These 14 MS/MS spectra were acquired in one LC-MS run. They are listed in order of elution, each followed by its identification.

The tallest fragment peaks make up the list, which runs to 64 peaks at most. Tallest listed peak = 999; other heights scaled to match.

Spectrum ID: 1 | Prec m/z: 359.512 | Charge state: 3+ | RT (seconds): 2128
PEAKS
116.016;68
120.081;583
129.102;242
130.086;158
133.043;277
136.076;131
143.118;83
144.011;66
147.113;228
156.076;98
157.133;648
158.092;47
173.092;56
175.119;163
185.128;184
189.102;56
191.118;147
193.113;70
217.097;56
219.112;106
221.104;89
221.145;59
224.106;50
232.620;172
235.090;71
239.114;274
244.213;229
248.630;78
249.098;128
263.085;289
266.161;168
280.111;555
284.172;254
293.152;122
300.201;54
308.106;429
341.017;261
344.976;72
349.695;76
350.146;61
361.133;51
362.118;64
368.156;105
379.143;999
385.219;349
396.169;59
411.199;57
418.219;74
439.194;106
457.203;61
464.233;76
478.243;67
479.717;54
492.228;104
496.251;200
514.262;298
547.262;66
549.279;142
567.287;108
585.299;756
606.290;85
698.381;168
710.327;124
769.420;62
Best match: C(+57.02)FAIAETHK (prob. 99%)
Monoisotopic mass: 1075.5121 Da
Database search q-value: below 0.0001
Protein: phosphoglycerate mutase (2,3-diphosphoglycerate-independent) (EHI_050940, C4LTW4)
Residues: 363-371
Residues the ladder does not order: C1-F2
Annotated peaks: 379.143 b3 | 585.299 y5 | 157.133 internal-AI-CO | 120.081 immonium F | 280.111 a2 | 308.106 b2 | 385.219 y3 | 514.262 y4 | 133.043 a1 | 239.114 internal-TH | 284.172 y2 | 129.102 y1-H2O | 147.113 y1 | 496.251 y4-H2O | 185.128 internal-AI | 266.161 y2-H2O | 698.381 y6 | 130.086 y1-NH3 | 191.118 internal-FA-CO | 293.152 y5++ | 567.287 y5-H2O | 439.194 internal-AETH | 219.112 internal-FA | 368.156 internal-ETH | 492.228 b4 | 221.104 internal-TH-H2O | 248.630 y4-H2O++ | 349.695 y6++ | 464.233 a4 | 193.113 y3++ | 769.420 y7 | 350.146 internal-ETH-H2O | 361.133 b3-H2O

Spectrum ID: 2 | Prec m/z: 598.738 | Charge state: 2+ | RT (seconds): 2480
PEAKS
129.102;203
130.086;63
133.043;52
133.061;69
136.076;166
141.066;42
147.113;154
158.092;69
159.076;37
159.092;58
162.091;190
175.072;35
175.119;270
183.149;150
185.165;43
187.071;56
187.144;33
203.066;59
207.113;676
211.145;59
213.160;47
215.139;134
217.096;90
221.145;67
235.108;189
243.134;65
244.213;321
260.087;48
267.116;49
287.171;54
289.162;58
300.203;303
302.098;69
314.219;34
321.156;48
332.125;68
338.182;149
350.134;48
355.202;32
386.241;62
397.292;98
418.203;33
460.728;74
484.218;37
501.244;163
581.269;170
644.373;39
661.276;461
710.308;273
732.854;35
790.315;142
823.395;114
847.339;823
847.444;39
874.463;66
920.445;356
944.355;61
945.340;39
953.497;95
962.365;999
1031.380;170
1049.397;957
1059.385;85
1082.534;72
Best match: FSDGEC(+57.02)YYR (prob. 99%)
Monoisotopic mass: 1195.4604 Da
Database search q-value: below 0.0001
Protein: ribose-phosphate diphosphokinase (EHI_035650, C4LXZ5)
Residues: 47-55
Residues the ladder does not order: none
Annotated peaks: 962.365 y7 | 1049.397 y8 | 847.339 y6 | 207.113 a2 | 661.276 y4 | 175.119 y1 | 235.108 b2 | 1031.380 y8-H2O | 136.076 immonium Y | 501.244 y3 | 338.182 y2 | 790.315 y5 | 217.096 b2-H2O | 302.098 internal-DGE | 158.092 y1-NH3 | 332.125 b3-H2O | 944.355 y7-H2O | 203.066 internal-SD | 187.071 internal-GE | 133.043 immonium C(cam) | 321.156 y2-NH3 | 260.087 internal-SDG | 350.134 b3 | 945.340 y7-NH3 | 484.218 y3-NH3 | 159.076 internal-GE-CO | 175.072 internal-SD-CO

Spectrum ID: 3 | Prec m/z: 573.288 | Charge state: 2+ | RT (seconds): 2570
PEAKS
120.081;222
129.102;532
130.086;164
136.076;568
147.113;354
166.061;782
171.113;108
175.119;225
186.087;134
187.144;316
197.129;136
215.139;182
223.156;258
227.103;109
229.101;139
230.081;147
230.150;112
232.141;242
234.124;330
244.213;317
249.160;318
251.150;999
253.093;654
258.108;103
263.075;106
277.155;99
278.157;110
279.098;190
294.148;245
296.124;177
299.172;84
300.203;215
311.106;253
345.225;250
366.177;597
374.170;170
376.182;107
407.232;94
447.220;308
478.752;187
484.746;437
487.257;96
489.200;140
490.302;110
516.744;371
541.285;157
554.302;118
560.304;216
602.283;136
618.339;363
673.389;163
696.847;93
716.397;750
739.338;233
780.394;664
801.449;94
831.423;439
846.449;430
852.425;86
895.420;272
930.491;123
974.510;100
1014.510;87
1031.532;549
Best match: IHDPEFLM(+15.99)K (prob. 99%)
Monoisotopic mass: 1144.5587 Da
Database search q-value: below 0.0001
Protein: aspartate--tRNA ligase (EHI_175050, C4LZN0)
Residues: 475-483
Residues the ladder does not order: P4-E5
Annotated peaks: 251.150 b2 | 716.397 y6-CH4SO | 780.394 y6 | 366.177 b3 | 129.102 y1-H2O | 831.423 y7-CH4SO | 484.746 y8-CH4SO++ | 516.744 y8++ | 147.113 y1 | 895.420 y7 | 223.156 a2 | 294.148 y2 | 739.338 b6 | 120.081 immonium F | 374.170 internal-PEF | 130.086 y1-NH3 | 541.285 p-CH4SO++ | 489.200 internal-DPEF | 554.302 y4 | 230.150 y2-CH4SO | 490.302 y4-CH4SO | 487.257 internal-PEFL | 407.232 y3 | 852.425 b7
Apparently also in the isolation window: LTEQLIANDK/2 at m/z 572.81, with 215.139 b2 | 376.182 y3 | 447.220 y4 | 560.304 y5 | 673.389 y6 | 801.449 y7 | 930.491 y8 | 1031.532 y9

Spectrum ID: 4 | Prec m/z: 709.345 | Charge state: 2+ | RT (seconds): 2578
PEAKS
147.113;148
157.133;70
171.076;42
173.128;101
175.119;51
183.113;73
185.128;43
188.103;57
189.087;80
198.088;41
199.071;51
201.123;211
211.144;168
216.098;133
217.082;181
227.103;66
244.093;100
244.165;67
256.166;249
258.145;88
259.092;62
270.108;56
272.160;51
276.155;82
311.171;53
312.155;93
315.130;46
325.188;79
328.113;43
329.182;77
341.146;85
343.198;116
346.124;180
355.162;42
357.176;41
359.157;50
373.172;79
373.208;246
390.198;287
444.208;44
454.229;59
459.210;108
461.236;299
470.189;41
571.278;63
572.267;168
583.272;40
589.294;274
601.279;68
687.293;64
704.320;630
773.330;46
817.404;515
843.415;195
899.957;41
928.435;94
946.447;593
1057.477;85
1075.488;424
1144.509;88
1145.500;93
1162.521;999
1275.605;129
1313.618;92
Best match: AALSEEIDQANEK (prob. 99%)
Monoisotopic mass: 1416.6733 Da
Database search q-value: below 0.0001
Protein: Myosin heavy chain (EHI_110180, C4LU72)
Residues: 1366-1378
Residues the ladder does not order: none
Annotated peaks: 1162.521 y10 | 704.320 y6 | 946.447 y8 | 817.404 y7 | 1075.488 y9 | 461.236 y4 | 390.198 y3 | 589.294 y5 | 256.166 b3 | 201.123 internal-LS | 217.082 internal-SE | 346.124 internal-SEE | 572.267 y5-NH3 | 147.113 y1 | 216.098 internal-DQ-CO | 1275.605 y11 | 343.198 b4 | 459.210 internal-LSEE | 173.128 internal-LS-CO | 244.093 internal-DQ | 928.435 y8-H2O | 1145.500 y10-NH3 | 258.145 y2-H2O | 1144.509 y10-H2O | 1057.477 y9-H2O | 276.155 y2 | 189.087 internal-SE-CO | 325.188 b4-H2O | 373.172 y3-NH3 | 183.113 internal-LS-H2O | 157.133 internal-AL-CO | 601.279 b6 | 687.293 y6-NH3 | 571.278 y5-H2O | 259.092 internal-EE | 454.229 b5-H2O | 199.071 internal-SE-H2O | 272.160 internal-ALS | 315.130 internal-DQA | 444.208 y4-NH3 | 185.128 internal-AL | 328.113 internal-SEE-H2O | 357.176 internal-IDQ | 583.272 b6-H2O

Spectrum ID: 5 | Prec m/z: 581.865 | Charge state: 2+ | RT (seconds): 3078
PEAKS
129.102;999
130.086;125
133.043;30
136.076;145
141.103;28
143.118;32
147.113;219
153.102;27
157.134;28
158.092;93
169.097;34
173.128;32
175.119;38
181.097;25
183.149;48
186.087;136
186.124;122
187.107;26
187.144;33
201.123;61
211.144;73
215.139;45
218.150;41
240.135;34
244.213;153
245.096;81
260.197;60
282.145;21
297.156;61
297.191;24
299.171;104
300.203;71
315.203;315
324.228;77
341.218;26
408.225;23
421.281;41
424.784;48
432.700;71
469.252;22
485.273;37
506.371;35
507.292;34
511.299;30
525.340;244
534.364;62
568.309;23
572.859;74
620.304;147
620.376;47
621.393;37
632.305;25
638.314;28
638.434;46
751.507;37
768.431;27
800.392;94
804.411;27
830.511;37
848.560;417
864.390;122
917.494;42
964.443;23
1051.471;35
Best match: EGKPLLPLPAK (prob. 99%)
Monoisotopic mass: 1161.7121 Da
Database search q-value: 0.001
Residues the ladder does not order: E1-K3, P7-L8
Annotated peaks: 129.102 y1-H2O | 848.560 y8 | 315.203 y3 | 525.340 y5 | 147.113 y1 | 130.086 y1-NH3 | 324.228 internal-PLL | 572.859 p-H2O++ | 534.364 internal-PLLPL | 297.156 b3-H2O | 201.123 y2-NH3 | 424.784 y8++ | 620.376 b6-H2O | 421.281 internal-PLLP | 218.150 y2 | 621.393 y6-NH3 | 830.511 b8-H2O | 751.507 y7 | 507.292 b5-H2O | 297.191 y3-H2O
Apparently also in the isolation window: NAIPM(+15.99)PDFGGK/2 at m/z 581.78, with 186.087 b2 | 299.171 b3 | 408.225 y4 | 620.304 y6 | 864.390 y8

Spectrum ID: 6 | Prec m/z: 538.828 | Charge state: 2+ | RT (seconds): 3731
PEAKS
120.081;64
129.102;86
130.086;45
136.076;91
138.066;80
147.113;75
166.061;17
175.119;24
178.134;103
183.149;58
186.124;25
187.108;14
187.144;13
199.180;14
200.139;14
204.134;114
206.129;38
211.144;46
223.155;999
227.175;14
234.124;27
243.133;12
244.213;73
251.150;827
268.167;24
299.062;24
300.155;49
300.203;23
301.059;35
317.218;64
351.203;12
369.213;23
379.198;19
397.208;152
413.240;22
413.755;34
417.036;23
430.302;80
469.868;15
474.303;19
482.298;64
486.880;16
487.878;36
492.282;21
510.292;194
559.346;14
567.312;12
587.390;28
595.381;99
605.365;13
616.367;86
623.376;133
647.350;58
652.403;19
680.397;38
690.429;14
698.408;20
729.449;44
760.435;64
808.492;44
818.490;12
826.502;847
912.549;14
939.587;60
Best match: HLPLGELLGK (prob. 99%)
Monoisotopic mass: 1075.6390 Da
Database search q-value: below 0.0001
Residues the ladder does not order: none
Annotated peaks: 223.155 a2 | 826.502 y8 | 251.150 b2 | 510.292 internal-PLGEL | 397.208 internal-PLGE | 623.376 internal-PLGELL | 204.134 y2 | 616.367 y6 | 129.102 y1-H2O | 430.302 y4 | 147.113 y1 | 317.218 y3 | 760.435 b7 | 939.587 y9 | 647.350 b6 | 183.149 internal-LP-CO | 300.155 internal-LGE | 211.144 internal-LP | 130.086 y1-NH3 | 808.492 y8-H2O | 729.449 y7 | 413.755 y8++ | 186.124 y2-H2O | 268.167 internal-PLG | 413.240 internal-LGEL | 187.108 y2-NH3 | 559.346 y5 | 199.180 internal-LL-CO | 227.175 internal-LL | 243.133 internal-EL

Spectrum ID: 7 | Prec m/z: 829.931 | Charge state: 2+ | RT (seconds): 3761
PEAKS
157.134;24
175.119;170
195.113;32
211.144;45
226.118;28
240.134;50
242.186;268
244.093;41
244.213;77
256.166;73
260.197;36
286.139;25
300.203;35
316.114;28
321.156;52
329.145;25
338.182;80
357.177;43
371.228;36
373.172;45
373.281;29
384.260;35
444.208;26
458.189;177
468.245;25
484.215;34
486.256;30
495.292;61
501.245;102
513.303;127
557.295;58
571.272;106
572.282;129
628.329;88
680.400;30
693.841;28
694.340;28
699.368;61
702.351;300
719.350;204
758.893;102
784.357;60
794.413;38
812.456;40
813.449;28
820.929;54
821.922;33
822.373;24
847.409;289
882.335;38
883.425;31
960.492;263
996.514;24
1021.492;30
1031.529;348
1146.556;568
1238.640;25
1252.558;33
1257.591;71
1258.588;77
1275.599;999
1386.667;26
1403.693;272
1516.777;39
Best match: AALKEDALQFAYYR (prob. 99%)
Monoisotopic mass: 1657.8464 Da
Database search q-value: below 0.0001
Protein: Coactosin (EHI_168340, C4M4P4)
Residues: 53-66
Residues the ladder does not order: none
Annotated peaks: 1275.599 y10 | 1146.556 y9 | 1031.529 y8 | 702.351 y11++ | 847.409 y6 | 1403.693 y11 | 242.186 internal-LK | 960.492 y7 | 719.350 y5 | 175.119 y1 | 572.282 y4 | 513.303 b5 | 501.245 y3 | 758.893 y12++ | 628.329 b6 | 338.182 y2 | 1258.588 y10-H2O isotope | 256.166 b3 | 1257.591 y10-H2O | 699.368 b7 | 495.292 b5-H2O | 820.929 p-H2O++ | 321.156 y2-NH3 | 373.172 internal-KED | 812.456 b8 | 1516.777 y12 | 794.413 y13++ | 371.228 internal-LKE | 384.260 b4 | 484.215 y3-NH3 | 486.256 internal-LKED | 694.340 y11-NH3++ isotope | 316.114 internal-EDA | 693.841 y11-NH3++ | 1386.667 y11-NH3 | 444.208 internal-KEDA

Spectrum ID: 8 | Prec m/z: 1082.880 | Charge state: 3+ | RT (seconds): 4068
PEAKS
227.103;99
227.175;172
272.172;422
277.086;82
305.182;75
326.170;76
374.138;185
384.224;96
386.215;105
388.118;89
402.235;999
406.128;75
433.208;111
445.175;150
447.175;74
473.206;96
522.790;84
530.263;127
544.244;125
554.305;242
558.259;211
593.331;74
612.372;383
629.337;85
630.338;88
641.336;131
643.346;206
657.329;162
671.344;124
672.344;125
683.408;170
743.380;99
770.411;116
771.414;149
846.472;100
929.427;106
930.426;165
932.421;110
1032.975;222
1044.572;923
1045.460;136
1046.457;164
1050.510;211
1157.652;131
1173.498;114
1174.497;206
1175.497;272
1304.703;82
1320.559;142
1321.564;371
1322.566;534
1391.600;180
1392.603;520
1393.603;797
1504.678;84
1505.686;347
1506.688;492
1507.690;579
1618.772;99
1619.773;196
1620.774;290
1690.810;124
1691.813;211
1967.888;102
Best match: LLEEM(+15.99)ENGLQDKPSTLQM(+15.99)LPTYAPIPTGK (prob. 90%)
Monoisotopic mass: 3245.6200 Da
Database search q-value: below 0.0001
Protein: Phosphotransferase (EHI_098290, A0A8U0WP42)
Residues: 22-50
Residues the ladder does not order: E3-Q17, P20-T21, P24-I25, T27-K29
Annotated peaks: 402.235 y4 | 1044.572 y10 | 612.372 y6 | 643.346 internal-PTYAPI | 227.175 b2 | 683.408 y7 | 1157.652 y11 | 530.263 internal-PTYAP | 433.208 internal-PTYA | 846.472 y8 | 384.224 y4-H2O | 388.118 internal-EEM(+15.99)-H2O | 522.790 y10++ | 1304.703 y12 | 406.128 internal-EEM(+15.99) | 305.182 y3

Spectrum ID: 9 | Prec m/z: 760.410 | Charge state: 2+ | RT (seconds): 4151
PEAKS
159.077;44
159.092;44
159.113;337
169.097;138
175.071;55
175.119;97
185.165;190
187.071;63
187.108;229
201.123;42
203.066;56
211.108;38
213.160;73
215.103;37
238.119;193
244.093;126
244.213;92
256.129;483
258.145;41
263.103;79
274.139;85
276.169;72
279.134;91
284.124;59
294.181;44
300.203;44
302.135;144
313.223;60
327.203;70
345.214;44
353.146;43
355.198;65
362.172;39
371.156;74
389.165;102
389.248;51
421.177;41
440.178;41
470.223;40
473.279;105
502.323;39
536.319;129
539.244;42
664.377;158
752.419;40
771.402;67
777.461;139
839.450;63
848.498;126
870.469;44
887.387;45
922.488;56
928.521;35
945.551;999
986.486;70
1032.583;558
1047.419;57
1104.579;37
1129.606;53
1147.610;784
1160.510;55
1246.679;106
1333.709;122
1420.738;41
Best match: VSSVDSPALQFITR (prob. 99%)
Monoisotopic mass: 1518.8042 Da
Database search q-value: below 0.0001
Residues the ladder does not order: none
Annotated peaks: 945.551 y8 | 1147.610 y10 | 1032.583 y9 | 256.129 b3-H2O | 159.113 a2 | 187.108 b2 | 664.377 y5 | 302.135 internal-SVD | 777.461 y6 | 169.097 b2-H2O | 536.319 y4 | 848.498 y7 | 1333.709 y12 | 1246.679 y11 | 473.279 y8++ | 389.165 internal-SSVD | 175.119 y1 | 274.139 b3 | 371.156 internal-DSPA | 276.169 y2 | 355.198 b4-H2O | 284.124 internal-SVD-H2O | 203.066 internal-DS | 175.071 internal-SS | 1129.606 y10-H2O | 389.248 y3 | 1420.738 y13 | 470.223 b5-H2O | 215.103 internal-VD | 928.521 y8-NH3

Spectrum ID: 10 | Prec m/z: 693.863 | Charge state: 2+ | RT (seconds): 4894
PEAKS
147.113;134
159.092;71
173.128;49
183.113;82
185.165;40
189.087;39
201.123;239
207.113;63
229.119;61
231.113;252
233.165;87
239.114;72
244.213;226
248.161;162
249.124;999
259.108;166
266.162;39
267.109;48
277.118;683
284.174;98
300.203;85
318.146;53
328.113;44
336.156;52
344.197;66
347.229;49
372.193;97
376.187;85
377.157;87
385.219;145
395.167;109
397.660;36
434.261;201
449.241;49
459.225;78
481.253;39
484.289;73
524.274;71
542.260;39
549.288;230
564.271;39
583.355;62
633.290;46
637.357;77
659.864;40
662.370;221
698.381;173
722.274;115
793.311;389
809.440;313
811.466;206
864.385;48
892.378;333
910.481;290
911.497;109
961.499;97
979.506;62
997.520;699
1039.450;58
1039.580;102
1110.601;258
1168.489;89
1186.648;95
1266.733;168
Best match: EFISTFIDSVTK (prob. 99%)
Monoisotopic mass: 1385.7078 Da
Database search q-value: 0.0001
Protein: Importin alpha (EHI_022850, C4LUJ8)
Residues: 439-450
Residues the ladder does not order: E1-F2
Annotated peaks: 249.124 a2 | 997.520 y9 | 277.118 b2 | 809.440 y7 | 910.481 y8 | 1110.601 y10 | 201.123 internal-IS | 549.288 y5 | 662.370 y6 | 434.261 y4 | 259.108 b2-H2O | 248.161 y2 | 147.113 y1 | 372.193 b3-H2O | 376.187 internal-FID | 183.113 internal-IS-H2O | 459.225 b4-H2O | 979.506 y9-H2O | 229.119 internal-ID | 318.146 internal-STF-H2O | 336.156 internal-STF | 347.229 y3 | 449.241 internal-FIST | 173.128 internal-IS-CO | 189.087 internal-ST
Apparently also in the isolation window: HEQPDDAVFEVIDVVTHK/3 at m/z 693.34, with 267.109 b2 | 284.174 y2 | 385.219 y3 | 395.167 b3 | 484.289 y4 | 583.355 y5 | 698.381 y6 | 722.274 b6 | 793.311 b7 | 811.466 y7 | 892.378 b8 | 1039.450 b9 | 1039.580 y9 | 1168.489 b10 | 1186.648 y10

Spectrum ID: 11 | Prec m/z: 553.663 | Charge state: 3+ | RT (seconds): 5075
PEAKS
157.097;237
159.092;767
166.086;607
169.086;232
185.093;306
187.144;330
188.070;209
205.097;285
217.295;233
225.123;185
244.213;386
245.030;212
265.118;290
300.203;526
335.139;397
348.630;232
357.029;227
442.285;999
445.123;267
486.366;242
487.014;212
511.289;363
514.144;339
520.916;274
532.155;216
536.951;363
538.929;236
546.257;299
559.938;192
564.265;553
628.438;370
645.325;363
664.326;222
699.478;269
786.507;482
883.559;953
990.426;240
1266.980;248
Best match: VATYEVIPSAAALILK (prob. 90%)
Monoisotopic mass: 1657.9655 Da
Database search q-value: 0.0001
Protein: 60S ribosomal protein L12, putative (EHI_030710, C4M1E1)
Residues: 68-83
Residues the ladder does not order: V1-E5, V6-I7, I14-K16
Annotated peaks: 442.285 y9++ | 883.559 y9 | 564.265 b5 | 786.507 y8 | 628.438 y6 | 511.289 internal-PSAAAL | 645.325 b6-H2O | 187.144 y3++ | 546.257 b5-H2O | 699.478 y7 | 486.366 y4

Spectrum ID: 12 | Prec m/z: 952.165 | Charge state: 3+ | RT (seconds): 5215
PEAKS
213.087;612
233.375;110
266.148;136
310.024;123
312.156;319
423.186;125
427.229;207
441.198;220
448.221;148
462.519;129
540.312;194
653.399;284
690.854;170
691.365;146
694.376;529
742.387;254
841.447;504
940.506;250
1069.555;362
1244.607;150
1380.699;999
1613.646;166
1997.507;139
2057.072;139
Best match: INQALIETEYSLVPDVEVFPYSTVK (prob. 90%)
Monoisotopic mass: 2853.4688 Da
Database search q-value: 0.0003
Protein: Leucine-rich repeat containing protein (EHI_134680, C4M017)
Residues: 384-408
Residues the ladder does not order: I1-A4, E7-V13, P14-V16, P20-K25
Annotated peaks: 1380.699 y12 | 213.087 internal-PD | 694.376 y6 | 841.447 y7 | 1069.555 y9 | 312.156 internal-VPD | 653.399 b6 | 940.506 y8 | 441.198 internal-PDVE | 427.229 b4 | 540.312 b5 | 690.854 y12++ | 1244.607 b11-H2O

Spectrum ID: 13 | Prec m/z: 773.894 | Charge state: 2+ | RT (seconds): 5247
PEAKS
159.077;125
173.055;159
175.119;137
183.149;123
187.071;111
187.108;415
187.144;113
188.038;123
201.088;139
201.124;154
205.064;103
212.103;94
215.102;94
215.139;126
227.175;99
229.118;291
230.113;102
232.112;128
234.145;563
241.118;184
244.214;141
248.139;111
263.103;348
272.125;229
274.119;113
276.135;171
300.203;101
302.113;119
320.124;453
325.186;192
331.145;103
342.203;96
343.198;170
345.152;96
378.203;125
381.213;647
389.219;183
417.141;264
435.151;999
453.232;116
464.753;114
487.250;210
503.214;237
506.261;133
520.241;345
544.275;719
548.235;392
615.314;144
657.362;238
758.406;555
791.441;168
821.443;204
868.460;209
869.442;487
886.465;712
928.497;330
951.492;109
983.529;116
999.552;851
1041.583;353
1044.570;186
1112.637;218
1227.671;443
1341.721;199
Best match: DGFDLIQTLYFSK (prob. 99%)
Monoisotopic mass: 1545.7715 Da
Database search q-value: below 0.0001
Protein: Uncharacterized protein (EHI_025310, C4M318)
Residues: 619-631
Residues the ladder does not order: D1-G2, S12-K13
Annotated peaks: 435.151 b4 | 999.552 y8 | 544.275 y4 | 886.465 y7 | 381.213 y3 | 234.145 y2 | 758.406 y6 | 869.442 y7-NH3 | 320.124 b3 | 1227.671 y10 | 548.235 b5 | 263.103 internal-FD | 520.241 a5 | 229.118 internal-DL | 417.141 b4-H2O | 657.362 y5 | 1112.637 y9 | 868.460 y7-H2O | 325.186 internal-IQT-H2O | 343.198 internal-IQT | 173.055 b2 | 201.124 internal-DL-CO | 506.261 internal-QTLY | 215.139 internal-TL | 378.203 internal-TLY | 302.113 b3-H2O | 187.144 internal-TL-CO | 230.113 internal-QT | 227.175 internal-LI | 342.203 internal-DLI | 212.103 internal-QT-H2O

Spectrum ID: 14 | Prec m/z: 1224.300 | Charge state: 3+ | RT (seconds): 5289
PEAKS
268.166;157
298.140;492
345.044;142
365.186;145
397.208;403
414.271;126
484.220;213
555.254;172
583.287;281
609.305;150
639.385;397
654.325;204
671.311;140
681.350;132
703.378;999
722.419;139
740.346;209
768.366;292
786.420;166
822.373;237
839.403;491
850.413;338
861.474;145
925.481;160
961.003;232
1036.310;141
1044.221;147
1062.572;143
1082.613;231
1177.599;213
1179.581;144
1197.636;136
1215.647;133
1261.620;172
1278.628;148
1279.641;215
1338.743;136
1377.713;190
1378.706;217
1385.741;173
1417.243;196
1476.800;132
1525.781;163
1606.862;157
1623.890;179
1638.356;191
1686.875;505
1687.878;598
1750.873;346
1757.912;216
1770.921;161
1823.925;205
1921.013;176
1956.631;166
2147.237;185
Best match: VPAEWANAPLETVTKIEAPEFVTDVLM(+15.99)PQLAM(+15.99)K (prob. 98%)
Monoisotopic mass: 3669.8674 Da
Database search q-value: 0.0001
Protein: pyruvate dehydrogenase (NADP(+)) (EHI_051060, C4LTX6)
Residues: 612-644
Residues the ladder does not order: V1-A3, P9-T12, T14-E17, P19-F21, V25-L26, P28-L30, A31-K33
Annotated peaks: 703.378 y6 | 1687.878 y15-CH4SO isotope | 1686.875 y15-CH4SO | 298.140 internal-PAE | 839.403 b8 | 397.208 b4 | 639.385 y6-CH4SO | 1750.873 y15 | 850.413 y7 | 768.366 b7 | 583.287 b5 | 822.373 b8-NH3 | 961.003 b18++ | 1378.706 b13 | 1757.912 y16-CH4SO | 1279.641 b12 | 484.220 internal-PAEW | 1177.599 y10 | 654.325 b6 | 1377.713 y12 | 1921.013 b18 | 555.254 internal-PAEWA | 1261.620 b12-H2O | 786.420 y7-CH4SO | 925.481 b17++ | 268.166 b3 | 1278.628 y11 | 365.186 y3 | 1062.572 y9 | 414.271 y4-CH4SO

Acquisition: Sample source (organism): Entamoeba histolytica HM-1:IMSS. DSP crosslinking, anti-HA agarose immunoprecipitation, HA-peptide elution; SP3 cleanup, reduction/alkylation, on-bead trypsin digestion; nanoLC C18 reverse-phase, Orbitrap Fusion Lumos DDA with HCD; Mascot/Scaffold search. Sample details: strain: HM-1:IMSS; material: trophozoites; genotype: HA-EhRacM overexpression; treatment: DSP crosslinking; medium: BIS medium; extract: anti-HA co-immunoprecipitation eluate. The peptides result from digestion with trypsin. Instrument: Orbitrap Fusion Lumos.